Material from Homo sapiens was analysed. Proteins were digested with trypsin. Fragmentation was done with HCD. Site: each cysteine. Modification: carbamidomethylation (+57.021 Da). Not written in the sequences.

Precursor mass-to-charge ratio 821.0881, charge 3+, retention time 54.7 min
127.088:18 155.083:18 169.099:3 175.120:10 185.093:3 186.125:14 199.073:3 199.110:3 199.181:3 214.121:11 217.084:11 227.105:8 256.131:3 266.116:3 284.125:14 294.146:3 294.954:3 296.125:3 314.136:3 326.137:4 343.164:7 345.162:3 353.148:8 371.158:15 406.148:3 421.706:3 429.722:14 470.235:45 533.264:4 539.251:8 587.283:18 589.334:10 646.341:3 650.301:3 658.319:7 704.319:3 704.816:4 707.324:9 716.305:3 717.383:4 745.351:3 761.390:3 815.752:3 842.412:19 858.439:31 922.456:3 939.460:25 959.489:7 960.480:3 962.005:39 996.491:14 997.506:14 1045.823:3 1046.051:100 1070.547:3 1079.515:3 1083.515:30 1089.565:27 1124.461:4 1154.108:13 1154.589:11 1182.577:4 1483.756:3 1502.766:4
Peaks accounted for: a_2 127.088 | b_2 155.083 | int PA 169.099 | y_1 175.120 | int SP 185.093 | y_3-H2O++ 186.125 | int ES-H2O 199.073 | int TP 199.110 | int ES 217.084 | int PE 227.105 | a_3 256.131 | b_3-H2O 266.116 | b_3 284.125 | int PES-H2O 296.125 | int PES 314.136 | a_4 343.164 | b_4-H2O 353.148 | b_4 371.158 | y_8++ 429.722 | b_6 539.251 | y_5 589.334 | y_7 761.390 | y_8 858.439 | y_9 959.489 | b_9-H2O 960.480 | y_16++ 962.005 | y_18++ 1046.051 | y_19++ 1089.565 | y_13 1483.756 | b_13 1502.766
Potential peptides: {"GPESPAPWRPWIQTPGDAELTR": "high, 99%"}
Calculated monoisotopic mass: 2460.2186 Da | Precursor mass error: +9.7 ppm | Explained intensity: 58% | Cleavages seen: 10 of 21 | Protein match: Protein ripply3 (RIPPLY3, P57055) | Position in protein: 32-53 | Measured neutral mass: 2460.242 Da